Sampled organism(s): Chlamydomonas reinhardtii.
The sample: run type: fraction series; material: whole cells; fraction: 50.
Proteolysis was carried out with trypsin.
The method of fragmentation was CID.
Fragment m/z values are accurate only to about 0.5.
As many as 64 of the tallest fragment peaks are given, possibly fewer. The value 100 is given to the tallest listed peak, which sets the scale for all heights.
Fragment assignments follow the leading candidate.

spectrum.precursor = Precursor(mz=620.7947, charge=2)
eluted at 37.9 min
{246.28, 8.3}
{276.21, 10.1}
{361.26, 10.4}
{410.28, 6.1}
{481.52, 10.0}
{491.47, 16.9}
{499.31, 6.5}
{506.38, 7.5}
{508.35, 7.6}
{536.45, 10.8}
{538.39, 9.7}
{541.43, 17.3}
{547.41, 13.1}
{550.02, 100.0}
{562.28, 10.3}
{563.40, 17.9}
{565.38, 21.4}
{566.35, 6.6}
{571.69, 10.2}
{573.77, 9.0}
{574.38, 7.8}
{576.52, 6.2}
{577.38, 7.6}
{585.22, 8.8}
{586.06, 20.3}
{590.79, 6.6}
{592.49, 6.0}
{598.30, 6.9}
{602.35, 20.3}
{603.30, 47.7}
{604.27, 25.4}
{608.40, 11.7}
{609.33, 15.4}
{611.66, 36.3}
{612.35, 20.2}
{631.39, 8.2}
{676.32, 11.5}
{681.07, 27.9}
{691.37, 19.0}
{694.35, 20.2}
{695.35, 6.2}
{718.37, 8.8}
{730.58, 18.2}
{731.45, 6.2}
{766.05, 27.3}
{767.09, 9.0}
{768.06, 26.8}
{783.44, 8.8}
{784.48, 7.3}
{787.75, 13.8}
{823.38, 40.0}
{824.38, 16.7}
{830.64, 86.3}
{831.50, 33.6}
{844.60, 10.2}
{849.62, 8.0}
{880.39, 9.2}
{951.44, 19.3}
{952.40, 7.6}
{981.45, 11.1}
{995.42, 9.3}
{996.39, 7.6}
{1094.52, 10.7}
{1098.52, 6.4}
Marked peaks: 246.28 y2; 361.26 y3; 508.35 y4; 550.02 y9(2+); 565.38 y5; 566.35 y5 isotope; 611.66 precursor-H2O(2+); 676.32 b6; 694.35 y6; 695.35 y6 isotope; 823.38 y7; 824.38 y7 isotope; 880.39 b8; 951.44 y8; 952.40 y8 isotope; 995.42 b9; 1094.52 b10; 1098.52 y9
Top candidate: AAFQEEGFDVK - near certain, 99%
Error: -1.9 ppm
Matched intensity: 33%
Bonds covered: 9 of 10
Protein match: Uncharacterized protein (CHLRE_06g270750v5, A0A2K3DND3)
Position in protein: 291-301
Taxon: Chlamydomonas reinhardtii
Measured neutral mass: 1239.575 Da
Residues the ladder does not order: none